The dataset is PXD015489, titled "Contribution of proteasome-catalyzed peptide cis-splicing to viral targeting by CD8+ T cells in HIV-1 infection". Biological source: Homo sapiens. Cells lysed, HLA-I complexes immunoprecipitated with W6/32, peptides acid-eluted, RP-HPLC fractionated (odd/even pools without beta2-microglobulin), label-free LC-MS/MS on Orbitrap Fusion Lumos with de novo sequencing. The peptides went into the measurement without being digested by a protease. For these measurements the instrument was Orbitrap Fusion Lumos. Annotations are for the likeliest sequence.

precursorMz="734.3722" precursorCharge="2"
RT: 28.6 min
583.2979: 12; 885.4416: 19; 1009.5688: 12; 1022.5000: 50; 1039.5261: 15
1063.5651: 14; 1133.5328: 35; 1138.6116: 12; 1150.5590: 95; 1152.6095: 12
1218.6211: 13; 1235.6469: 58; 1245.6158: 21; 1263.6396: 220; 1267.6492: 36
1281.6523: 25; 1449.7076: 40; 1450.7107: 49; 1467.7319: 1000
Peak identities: 583.30 -> y4, 1009.57 -> y8, 1138.61 -> y9, 1267.65 -> y10, 885.44 -> b8, 1022.50 -> b9, 1150.56 -> b10, 1263.64 -> b11, 1133.53 -> b10-NH3, 1235.65 -> a11, 1467.73 -> precursor
Rank 1: AEEEARKAHQLW
Reliability: almost certain
Alternative assignments: nothing close
Formula: C64H98N20O20; Mass error: +2.2 ppm; Explained intensity: 89%; Backbone bonds with an ion: 7 of 11; Taxon: Homo sapiens